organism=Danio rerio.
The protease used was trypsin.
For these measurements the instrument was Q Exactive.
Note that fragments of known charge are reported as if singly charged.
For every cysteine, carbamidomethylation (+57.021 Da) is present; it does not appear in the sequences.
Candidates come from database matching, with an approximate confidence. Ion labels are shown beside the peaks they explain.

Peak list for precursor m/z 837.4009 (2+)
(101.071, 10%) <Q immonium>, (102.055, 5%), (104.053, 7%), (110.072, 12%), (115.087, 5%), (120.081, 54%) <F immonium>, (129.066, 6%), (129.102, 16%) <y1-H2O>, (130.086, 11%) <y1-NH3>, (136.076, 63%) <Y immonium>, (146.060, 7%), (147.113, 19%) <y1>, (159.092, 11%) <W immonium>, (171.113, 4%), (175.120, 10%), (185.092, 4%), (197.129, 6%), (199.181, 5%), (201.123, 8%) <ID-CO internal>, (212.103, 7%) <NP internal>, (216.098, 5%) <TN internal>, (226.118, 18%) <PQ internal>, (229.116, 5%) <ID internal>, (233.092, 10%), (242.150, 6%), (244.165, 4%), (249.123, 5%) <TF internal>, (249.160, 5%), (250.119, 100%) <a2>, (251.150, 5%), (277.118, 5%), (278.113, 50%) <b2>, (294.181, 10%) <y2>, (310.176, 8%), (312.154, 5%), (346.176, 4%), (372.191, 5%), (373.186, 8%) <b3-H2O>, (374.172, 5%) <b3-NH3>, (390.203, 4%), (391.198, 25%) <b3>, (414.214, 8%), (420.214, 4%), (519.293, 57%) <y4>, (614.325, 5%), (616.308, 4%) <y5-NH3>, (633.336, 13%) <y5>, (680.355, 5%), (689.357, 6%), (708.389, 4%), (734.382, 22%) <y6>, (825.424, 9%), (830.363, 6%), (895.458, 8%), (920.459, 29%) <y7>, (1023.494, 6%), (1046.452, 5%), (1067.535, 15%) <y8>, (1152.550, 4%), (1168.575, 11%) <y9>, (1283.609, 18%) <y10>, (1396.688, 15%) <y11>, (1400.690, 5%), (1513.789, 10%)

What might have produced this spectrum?
#1 NYIDTFWTNPQFK: 99%

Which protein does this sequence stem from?
Calpain-9 (capn9, Q6DG44), residues 367 to 379.